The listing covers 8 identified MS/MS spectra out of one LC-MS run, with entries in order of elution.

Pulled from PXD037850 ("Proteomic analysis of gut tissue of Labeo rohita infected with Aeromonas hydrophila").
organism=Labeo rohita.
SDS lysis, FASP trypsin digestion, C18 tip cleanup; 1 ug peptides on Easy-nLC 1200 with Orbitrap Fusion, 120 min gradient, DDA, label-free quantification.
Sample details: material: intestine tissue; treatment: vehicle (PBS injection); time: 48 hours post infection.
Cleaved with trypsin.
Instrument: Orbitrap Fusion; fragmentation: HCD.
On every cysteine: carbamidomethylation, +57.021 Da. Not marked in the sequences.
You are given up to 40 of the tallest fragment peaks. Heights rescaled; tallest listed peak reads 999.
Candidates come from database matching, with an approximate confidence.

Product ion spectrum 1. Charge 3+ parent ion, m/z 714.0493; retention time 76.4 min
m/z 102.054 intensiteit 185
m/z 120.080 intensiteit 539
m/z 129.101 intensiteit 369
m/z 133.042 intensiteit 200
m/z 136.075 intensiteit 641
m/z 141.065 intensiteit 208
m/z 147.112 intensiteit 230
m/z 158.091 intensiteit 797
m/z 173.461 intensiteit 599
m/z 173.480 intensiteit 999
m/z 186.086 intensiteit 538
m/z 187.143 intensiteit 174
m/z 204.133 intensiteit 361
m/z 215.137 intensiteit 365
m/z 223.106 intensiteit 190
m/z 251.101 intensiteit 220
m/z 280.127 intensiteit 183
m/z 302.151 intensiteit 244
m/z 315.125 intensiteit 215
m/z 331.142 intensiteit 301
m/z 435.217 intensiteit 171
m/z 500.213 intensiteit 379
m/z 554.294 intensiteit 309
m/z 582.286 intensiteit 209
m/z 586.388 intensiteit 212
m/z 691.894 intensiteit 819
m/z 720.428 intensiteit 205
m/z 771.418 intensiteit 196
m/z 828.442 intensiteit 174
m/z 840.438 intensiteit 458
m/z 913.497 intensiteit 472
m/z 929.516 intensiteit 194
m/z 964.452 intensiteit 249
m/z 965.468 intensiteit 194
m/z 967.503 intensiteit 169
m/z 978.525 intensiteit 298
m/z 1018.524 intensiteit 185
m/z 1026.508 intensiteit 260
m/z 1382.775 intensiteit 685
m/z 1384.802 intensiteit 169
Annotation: 147.112 is y1, 204.133 is y2, 586.388 is y6, 929.516 is y9, 1382.775 is y13, 691.894 is y13++, 828.442 is y15++, 913.497 is y17++, 186.086 is b2, 315.125 is b3, 129.101 is y1-H2O, 158.091 is a2, 331.142 is internal GLC, 102.054 is imm(E), 133.042 is imm(C(cam))
Peptide candidates:
* NAEGLCIPVEKDEVGLLVGK (0.90)

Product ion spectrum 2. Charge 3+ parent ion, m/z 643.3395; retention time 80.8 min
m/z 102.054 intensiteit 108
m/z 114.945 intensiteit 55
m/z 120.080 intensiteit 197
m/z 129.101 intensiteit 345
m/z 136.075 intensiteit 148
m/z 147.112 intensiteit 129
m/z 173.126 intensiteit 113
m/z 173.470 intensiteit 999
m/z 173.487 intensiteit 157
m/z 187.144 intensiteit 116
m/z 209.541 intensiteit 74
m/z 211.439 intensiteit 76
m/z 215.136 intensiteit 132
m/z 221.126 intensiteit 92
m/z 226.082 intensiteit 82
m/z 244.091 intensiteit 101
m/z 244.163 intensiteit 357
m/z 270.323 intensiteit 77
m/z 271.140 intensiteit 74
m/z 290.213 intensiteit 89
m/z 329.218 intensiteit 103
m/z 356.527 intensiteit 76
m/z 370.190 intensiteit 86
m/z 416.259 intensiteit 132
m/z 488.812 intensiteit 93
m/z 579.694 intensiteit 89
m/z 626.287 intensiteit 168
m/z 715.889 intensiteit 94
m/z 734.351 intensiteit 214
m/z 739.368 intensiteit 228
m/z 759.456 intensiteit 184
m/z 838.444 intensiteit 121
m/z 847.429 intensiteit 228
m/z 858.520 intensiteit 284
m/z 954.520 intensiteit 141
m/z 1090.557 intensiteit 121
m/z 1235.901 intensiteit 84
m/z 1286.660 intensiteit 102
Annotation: 147.112 is y1, 734.351 is y6, 847.429 is y7, 1090.557 is y10, 715.889 is y13++, 626.287 is b5, 739.368 is b6, 370.190 is b6++, 838.444 is b7, 129.101 is y1-H2O, 102.054 is a1
Peptide candidates:
* ERPDQLVGSVLTDELEK (0.90)

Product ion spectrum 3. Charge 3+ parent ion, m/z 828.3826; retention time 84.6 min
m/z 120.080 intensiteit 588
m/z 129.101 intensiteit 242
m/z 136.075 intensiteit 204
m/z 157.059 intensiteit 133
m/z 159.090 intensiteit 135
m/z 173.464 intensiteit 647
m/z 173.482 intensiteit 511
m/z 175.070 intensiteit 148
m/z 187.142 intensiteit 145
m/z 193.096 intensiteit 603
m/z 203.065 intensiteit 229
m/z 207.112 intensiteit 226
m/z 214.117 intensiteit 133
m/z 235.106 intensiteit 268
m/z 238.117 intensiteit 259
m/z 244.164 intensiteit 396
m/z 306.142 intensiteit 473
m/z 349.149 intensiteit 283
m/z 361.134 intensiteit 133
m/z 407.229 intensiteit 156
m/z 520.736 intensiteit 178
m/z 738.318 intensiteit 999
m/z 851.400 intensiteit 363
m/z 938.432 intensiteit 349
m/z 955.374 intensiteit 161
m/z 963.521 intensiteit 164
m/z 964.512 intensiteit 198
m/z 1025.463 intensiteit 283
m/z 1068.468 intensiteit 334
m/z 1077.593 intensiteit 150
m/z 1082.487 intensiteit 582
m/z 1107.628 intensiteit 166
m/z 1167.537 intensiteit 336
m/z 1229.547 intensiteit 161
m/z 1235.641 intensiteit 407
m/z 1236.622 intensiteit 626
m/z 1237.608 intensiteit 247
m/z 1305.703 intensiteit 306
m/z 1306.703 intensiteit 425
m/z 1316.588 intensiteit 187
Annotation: 244.164 is y2, 407.229 is y3, 738.318 is y6, 851.400 is y7, 938.432 is y8, 1025.463 is y9, 1082.487 is y10, 1229.547 is y11, 1316.588 is y12, 203.065 is b2, 361.134 is b4, 955.374 is b9, 1068.468 is b10, 1167.537 is b11, 129.101 is y1-H2O, 175.070 is a2, 207.112 is internal SF-CO, 235.106 is internal SF, 120.080 is imm(F), 136.075 is imm(Y), 159.090 is imm(W)
Peptide candidates:
* SDGTWDVHGIVSFGSSLGCNYPK (0.99)
Taxon: Labeo rohita

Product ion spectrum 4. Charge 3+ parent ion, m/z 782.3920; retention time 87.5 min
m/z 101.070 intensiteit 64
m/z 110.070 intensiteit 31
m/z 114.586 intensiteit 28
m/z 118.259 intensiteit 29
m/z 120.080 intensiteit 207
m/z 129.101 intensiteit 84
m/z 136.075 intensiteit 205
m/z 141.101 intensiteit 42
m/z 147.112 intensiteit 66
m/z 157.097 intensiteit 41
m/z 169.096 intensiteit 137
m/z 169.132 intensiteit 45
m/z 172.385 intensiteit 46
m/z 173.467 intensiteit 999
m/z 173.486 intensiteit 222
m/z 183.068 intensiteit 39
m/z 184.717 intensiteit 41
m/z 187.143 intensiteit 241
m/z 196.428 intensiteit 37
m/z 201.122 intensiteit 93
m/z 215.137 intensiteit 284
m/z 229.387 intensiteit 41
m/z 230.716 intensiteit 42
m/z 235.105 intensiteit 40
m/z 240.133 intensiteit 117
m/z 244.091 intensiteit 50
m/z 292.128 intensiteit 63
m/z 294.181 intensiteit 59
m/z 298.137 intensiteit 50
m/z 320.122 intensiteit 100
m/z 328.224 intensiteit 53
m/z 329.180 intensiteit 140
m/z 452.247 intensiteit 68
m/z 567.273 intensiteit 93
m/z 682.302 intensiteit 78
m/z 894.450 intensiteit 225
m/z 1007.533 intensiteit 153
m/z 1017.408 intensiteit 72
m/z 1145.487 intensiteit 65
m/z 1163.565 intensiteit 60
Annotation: 147.112 is y1, 294.181 is y2, 452.247 is y4, 567.273 is y5, 682.302 is y6, 894.450 is y8, 1007.533 is y9, 215.137 is b2, 328.224 is b3, 129.101 is y1-H2O, 187.143 is a2, 298.137 is internal PAE, 101.070 is imm(Q), 120.080 is imm(F), 136.075 is imm(Y)
Peptide candidates:
* TLISPAESTM(ox)YQLLVDDGTFK (0.90)
Taxon: Labeo rohita

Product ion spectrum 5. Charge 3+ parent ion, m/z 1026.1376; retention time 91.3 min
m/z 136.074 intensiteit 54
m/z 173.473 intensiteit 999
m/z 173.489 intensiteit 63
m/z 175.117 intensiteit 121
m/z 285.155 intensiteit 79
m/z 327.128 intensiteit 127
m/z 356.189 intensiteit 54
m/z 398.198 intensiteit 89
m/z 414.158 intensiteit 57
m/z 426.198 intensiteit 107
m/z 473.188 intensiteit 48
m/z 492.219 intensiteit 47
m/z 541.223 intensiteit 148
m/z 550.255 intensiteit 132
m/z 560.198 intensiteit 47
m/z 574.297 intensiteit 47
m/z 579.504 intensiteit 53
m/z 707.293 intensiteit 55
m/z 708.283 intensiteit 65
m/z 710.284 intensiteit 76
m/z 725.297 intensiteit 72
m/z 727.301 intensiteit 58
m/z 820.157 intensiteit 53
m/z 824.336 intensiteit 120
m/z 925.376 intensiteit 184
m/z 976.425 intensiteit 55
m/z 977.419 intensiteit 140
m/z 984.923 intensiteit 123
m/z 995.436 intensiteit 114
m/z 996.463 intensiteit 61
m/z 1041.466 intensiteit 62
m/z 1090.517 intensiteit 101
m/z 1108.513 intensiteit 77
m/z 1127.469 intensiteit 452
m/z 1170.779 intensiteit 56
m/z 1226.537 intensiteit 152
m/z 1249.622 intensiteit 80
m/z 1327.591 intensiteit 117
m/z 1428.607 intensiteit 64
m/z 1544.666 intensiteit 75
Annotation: 175.117 is y1, 550.255 is y4, 710.284 is y5, 824.336 is y6, 925.376 is y7, 1127.469 is y9, 1226.537 is y10, 1327.591 is y11, 984.923 is y17++, 1041.466 is y18++, 995.436 is b8, 1108.513 is b9, 327.128 is b3-H2O, 414.158 is b4-H2O, 977.419 is b8-H2O, 1090.517 is b9-H2O, 426.198 is internal PDNV, 541.223 is internal PDNVD, 136.074 is imm(Y)
Peptide candidates:
* TDQSYTWLIPDNVDTTVTTTNCPYDR (0.90)
Taxon: Labeo rohita

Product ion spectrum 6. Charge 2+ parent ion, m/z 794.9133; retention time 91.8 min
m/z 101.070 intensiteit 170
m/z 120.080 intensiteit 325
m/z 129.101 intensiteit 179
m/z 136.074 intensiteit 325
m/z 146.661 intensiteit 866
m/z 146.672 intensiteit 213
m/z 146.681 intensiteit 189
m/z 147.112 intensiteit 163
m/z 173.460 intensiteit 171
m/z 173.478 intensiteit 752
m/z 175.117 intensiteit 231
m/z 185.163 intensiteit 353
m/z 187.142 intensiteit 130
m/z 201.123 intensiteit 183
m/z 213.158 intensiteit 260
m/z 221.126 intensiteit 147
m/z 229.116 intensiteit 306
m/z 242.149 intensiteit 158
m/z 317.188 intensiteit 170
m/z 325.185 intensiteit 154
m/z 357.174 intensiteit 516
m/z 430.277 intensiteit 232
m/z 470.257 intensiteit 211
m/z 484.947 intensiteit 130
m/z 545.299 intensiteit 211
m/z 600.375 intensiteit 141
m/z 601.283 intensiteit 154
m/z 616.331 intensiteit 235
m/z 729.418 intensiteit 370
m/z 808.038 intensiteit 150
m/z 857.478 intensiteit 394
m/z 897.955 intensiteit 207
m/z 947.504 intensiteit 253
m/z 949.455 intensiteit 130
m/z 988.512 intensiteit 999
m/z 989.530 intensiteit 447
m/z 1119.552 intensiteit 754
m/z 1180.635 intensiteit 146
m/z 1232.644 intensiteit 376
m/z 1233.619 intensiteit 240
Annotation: 175.117 is y1, 317.188 is y3, 430.277 is y4, 545.299 is y5, 616.331 is y6, 729.418 is y7, 857.478 is y8, 988.512 is y9, 1119.552 is y10, 1232.644 is y11, 229.116 is b2, 357.174 is b3, 470.257 is b4, 201.123 is a2, 242.149 is internal QL, 101.070 is imm(Q)
Peptide candidates:
* VEQLMMQLADLAAR (0.99)

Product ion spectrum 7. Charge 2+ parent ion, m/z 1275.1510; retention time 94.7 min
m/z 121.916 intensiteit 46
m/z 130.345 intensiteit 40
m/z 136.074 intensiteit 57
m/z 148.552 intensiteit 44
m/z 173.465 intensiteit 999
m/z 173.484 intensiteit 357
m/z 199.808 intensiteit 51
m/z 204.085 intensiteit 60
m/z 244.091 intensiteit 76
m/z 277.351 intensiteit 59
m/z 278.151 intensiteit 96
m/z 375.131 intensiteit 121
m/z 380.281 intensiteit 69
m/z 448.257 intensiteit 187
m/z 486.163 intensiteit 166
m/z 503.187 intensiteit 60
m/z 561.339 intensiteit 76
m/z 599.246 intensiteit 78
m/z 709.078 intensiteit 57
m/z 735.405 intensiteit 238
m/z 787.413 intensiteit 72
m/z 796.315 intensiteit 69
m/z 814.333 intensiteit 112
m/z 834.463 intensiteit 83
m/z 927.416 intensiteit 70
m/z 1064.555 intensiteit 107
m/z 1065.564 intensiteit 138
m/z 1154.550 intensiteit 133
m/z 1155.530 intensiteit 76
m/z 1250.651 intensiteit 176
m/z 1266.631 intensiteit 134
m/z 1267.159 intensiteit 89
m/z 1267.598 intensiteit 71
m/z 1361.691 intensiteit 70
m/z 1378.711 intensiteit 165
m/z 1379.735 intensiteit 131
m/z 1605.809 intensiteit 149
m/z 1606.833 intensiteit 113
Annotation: 278.151 is y2, 448.257 is y4, 561.339 is y5, 735.405 is y7, 834.463 is y8, 1064.555 is y10, 1250.651 is y12, 1378.711 is y13, 375.131 is b3, 503.187 is b4, 1361.691 is y13-NH3, 486.163 is b4-NH3, 599.246 is b5-NH3, 814.333 is b7-NH3, 927.416 is b8-NH3, 1154.550 is b10-NH3, 1266.631 is prec-NH3++, 244.091 is internal DQ, 1065.564 is y10 iso1
Peptide candidates:
* QMDQLNTLNIQSVETVSSLGIMK (0.90)
Taxon: Labeo rohita

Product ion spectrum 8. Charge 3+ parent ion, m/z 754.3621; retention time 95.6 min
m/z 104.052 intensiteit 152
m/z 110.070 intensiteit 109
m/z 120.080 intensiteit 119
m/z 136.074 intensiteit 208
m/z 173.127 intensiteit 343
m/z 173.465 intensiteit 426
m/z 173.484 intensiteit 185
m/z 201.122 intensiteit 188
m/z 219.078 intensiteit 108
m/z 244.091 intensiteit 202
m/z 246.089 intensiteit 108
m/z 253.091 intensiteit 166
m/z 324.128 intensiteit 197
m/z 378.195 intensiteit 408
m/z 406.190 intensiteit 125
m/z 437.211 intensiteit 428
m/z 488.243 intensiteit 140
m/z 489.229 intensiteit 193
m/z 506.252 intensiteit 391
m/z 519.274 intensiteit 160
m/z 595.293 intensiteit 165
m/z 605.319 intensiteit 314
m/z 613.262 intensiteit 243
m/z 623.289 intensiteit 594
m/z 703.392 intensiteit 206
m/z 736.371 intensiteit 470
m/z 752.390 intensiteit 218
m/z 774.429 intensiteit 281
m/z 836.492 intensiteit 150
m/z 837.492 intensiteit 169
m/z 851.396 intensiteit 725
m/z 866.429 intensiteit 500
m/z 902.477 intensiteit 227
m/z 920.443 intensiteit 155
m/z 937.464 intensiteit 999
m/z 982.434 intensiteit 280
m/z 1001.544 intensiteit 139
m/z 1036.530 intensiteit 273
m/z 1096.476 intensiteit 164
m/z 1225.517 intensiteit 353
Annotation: 378.195 is y4, 506.252 is y5, 605.319 is y6, 752.390 is y7, 866.429 is y8, 937.464 is y9, 1036.530 is y10, 253.091 is b2, 324.128 is b3, 437.211 is b4, 623.289 is b5, 736.371 is b6, 851.396 is b7, 982.434 is b8, 1096.476 is b9, 1225.517 is b10, 613.262 is b10++, 488.243 is y5-H2O, 489.229 is y5-NH3, 920.443 is y9-NH3, 595.293 is a5, 244.091 is internal NE, 246.089 is internal MN, 104.052 is imm(M), 110.070 is imm(H), 120.080 is imm(F)
Peptide candidates:
* HDALWIDMNEVANFVQGSSK (0.99)
Taxon: Labeo rohita
Further peaks fit a co-eluting peptide: SINPDEAVAYGAAVQAAILSGDK (3+), giving 201.122 is b2, 406.190 is y4, 519.274 is y5, 703.392 is y7, 774.429 is y8